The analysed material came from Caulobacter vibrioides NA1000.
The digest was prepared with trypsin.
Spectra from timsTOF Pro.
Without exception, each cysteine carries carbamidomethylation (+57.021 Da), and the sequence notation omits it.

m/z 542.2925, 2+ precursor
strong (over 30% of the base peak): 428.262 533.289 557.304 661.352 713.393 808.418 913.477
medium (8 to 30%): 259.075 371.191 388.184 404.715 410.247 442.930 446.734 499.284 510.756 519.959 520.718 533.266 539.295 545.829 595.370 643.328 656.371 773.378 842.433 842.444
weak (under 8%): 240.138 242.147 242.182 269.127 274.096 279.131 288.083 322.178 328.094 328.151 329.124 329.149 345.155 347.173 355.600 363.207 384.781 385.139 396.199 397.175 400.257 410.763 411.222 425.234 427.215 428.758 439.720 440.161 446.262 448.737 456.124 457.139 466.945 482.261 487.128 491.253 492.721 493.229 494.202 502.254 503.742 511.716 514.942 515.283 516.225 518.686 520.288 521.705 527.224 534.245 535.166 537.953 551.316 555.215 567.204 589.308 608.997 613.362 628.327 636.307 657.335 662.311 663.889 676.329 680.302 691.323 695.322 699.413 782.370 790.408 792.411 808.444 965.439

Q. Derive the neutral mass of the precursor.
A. (m/z − 1.00728) × 2 = 1082.570 Da.

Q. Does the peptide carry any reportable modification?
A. Modifications to report: none.

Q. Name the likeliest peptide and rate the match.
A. AVAEGVEPVGR, probability 99%

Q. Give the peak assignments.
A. b3 (242.147); b4 (371.191); y4-H2O (410.247); y4 (428.262); parent-H2O^2 (533.289); y5-H2O (539.295); y5 (557.304); y6 (656.371); y7 (713.393); y8 (842.433); y9 (913.477)

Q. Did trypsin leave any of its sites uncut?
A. Missed cleavages: none.